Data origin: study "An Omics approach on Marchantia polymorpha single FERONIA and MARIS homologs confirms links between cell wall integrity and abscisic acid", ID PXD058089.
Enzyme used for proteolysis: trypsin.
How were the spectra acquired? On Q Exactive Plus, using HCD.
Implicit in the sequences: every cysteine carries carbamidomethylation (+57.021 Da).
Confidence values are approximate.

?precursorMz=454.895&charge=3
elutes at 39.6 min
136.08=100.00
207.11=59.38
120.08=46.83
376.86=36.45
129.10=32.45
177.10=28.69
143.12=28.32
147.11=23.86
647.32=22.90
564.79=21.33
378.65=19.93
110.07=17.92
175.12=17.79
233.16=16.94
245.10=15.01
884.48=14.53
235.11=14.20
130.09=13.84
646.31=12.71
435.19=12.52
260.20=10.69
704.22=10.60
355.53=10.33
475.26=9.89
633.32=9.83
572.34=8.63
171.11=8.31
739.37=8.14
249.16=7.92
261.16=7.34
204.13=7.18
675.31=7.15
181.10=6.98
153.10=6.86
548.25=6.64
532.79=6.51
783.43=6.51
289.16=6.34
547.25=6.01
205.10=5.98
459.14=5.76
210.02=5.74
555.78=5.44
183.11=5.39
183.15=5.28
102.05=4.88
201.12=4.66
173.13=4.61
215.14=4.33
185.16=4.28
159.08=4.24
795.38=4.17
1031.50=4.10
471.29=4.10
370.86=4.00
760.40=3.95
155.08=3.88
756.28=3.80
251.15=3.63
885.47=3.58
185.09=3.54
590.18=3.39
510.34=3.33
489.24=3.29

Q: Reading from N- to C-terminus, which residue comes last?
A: Lysine, K.

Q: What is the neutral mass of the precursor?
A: It is 1361.663 Da, since (m/z − 1.00728) × 3 gives that value.

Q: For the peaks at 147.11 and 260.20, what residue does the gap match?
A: The peaks are 113.09 apart, matching leucine or isoleucine (L/I) with residue mass 113.08.

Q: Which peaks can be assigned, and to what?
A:
147.11  y_1
260.20  y_2
510.34  y_4
783.43  y_7
884.48  y_8
1031.50  y_9
564.79  y_10++
376.86  y_10+++
235.11  b_2
129.10  y_1-H2O
130.09  y_1-NH3
532.79  y_10-CH4SO++
555.78  y_10-H2O++
207.11  a_2
102.05  immonium E
110.07  immonium H
136.08  immonium Y

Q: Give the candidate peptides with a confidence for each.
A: YAPM[Oxidation]TSGEHLLK, secure